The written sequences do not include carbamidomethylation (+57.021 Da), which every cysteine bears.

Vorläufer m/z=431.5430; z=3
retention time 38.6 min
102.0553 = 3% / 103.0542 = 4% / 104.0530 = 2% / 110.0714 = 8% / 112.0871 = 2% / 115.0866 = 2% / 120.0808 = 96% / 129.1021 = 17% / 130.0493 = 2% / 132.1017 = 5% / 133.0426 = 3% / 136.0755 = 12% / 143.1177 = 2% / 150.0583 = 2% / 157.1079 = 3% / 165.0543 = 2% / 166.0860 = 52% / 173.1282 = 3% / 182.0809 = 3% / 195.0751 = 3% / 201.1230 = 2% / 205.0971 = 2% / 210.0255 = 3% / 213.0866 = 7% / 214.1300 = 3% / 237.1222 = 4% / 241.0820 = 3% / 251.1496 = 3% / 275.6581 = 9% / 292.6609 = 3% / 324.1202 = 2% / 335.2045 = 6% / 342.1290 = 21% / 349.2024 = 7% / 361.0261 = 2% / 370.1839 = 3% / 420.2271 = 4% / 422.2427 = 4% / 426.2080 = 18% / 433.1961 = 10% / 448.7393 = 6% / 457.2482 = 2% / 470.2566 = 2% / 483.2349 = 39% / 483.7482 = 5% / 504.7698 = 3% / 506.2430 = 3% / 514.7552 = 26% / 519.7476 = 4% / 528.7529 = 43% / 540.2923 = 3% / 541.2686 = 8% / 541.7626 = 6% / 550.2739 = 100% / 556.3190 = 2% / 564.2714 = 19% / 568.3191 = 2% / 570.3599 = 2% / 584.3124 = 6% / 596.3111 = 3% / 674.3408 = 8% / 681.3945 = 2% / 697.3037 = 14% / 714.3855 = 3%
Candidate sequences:
#1 RGPDGLSRGCAF (confidence 99%)
Modifications: only the fixed ones
Chemical formula: C53H85N19O17S
Calculated monoisotopic mass: 1291.6092 Da
Error: -1.5 ppm
Cleavages seen: 8 of 11
Observed mass: 1291.607 Da
Marked peaks: y1 166.09, y2 237.12, y6 697.30, b2 214.13, b4 426.21, b5 483.23, b6 596.31, b8 2+ 420.23, b9 2+ 448.74, b10 2+ 528.75, b11 2+ 564.27, b4-NH3 2+ 205.10, b10-H2O 2+ 519.75, a6 568.32, int. LS-CO 173.13, int. LS 201.12, int. PD 213.09, Imm-R-NH3 112.09, Imm-F 120.08, Imm-C(cam) 133.04

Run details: Source organism: Homo sapiens. Recorded for this sample: material: prefrontal cortex, sarkosyl-insoluble filament extract; clinical group: FTLD-TDP type C; extract: sarkosyl-insoluble, chymotrypsin digest; fraction: 3. Enzyme: chymotrypsin. MS/MS on Q Exactive Plus, fragmentation by HCD.